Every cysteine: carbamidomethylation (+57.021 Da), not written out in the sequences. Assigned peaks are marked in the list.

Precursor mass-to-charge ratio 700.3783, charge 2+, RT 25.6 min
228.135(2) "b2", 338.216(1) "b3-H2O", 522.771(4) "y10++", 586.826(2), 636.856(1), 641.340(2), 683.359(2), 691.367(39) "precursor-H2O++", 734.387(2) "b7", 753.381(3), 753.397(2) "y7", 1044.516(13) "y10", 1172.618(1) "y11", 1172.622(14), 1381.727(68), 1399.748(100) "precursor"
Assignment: QVKPGHSYAVSAR
Estimated probability: 90%
Alternative assignments: none found
Chemical formula: C61H98N20O18; Calculated mass: 1398.7368 Da; Error: +3.7 ppm; Explained intensity: 64%; Cleavages seen: 4 of 12; Order not shown by the fragments: Q1-V2, P4-H6, Y8-R13

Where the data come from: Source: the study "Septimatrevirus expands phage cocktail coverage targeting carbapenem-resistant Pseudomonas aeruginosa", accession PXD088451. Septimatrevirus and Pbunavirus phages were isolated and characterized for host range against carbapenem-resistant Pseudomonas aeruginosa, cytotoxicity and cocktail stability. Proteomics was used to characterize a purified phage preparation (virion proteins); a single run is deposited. Enzymatic digestion was performed using trypsin. The instrument in this experiment was timsTOF HT.